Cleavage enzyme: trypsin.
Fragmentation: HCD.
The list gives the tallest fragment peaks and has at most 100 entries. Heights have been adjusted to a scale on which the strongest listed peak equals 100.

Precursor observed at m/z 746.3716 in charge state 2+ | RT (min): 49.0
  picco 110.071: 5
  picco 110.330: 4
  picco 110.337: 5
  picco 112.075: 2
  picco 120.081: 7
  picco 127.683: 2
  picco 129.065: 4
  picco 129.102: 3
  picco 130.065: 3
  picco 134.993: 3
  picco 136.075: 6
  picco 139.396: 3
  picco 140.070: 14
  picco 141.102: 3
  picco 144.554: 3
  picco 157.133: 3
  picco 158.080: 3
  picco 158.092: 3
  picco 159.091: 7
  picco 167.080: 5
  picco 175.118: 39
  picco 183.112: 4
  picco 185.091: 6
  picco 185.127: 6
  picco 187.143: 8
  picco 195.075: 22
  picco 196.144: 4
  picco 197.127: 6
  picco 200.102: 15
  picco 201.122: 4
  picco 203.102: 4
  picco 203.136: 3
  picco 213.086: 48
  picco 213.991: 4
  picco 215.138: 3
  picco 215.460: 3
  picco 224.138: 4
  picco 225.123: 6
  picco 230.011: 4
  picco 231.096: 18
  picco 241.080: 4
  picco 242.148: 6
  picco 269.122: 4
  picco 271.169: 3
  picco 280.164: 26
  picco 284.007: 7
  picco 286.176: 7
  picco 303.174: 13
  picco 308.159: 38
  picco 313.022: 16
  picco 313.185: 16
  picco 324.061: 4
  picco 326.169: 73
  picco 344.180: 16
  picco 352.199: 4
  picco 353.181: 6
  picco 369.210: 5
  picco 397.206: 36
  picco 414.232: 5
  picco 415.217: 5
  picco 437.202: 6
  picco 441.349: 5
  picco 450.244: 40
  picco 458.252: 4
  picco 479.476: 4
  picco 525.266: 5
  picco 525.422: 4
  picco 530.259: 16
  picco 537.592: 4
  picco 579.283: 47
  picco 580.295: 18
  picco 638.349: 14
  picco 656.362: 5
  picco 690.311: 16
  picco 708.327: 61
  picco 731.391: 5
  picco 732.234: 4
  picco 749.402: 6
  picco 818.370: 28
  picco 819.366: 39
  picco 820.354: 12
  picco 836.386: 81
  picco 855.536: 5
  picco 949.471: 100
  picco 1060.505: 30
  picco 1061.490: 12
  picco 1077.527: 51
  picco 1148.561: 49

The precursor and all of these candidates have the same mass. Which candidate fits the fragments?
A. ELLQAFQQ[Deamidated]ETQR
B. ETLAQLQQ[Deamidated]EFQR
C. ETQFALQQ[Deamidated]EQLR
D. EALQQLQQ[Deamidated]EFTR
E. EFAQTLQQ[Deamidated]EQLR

B, namely ETLAQLQQ[Deamidated]EFQR. b and y ion matches: 2 for A, 13 for B, 3 for C, 1 for D and 2 for E.

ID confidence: 0.99
Annotated peaks:
  120.081 imm F
  157.133 internal LA-CO
  158.092 y1-NH3
  175.118 y1
  185.127 internal LA
  187.143 internal TL-CO
  197.127 internal TL-H2O
  200.102 internal AQ
  203.102 a2
  213.086 b2-H2O
  215.138 internal TL
  231.096 b2
  242.148 internal QL
  286.176 internal TLA
  303.174 y2
  313.185 internal LAQ
  326.169 b3-H2O
  344.180 b3
  397.206 b4-H2O
  414.232 internal TLAQ
  415.217 b4
  450.244 y3
  525.266 b5-H2O
  530.259 y8-H2O^2
  579.283 y4
  638.349 b6-H2O
  656.362 b6
  690.311 y5-H2O
  708.327 y5
  818.370 y6-H2O
  819.366 y6-NH3
  836.386 y6
  949.471 y7
  1060.505 y8-NH3
  1077.527 y8
  1148.561 y9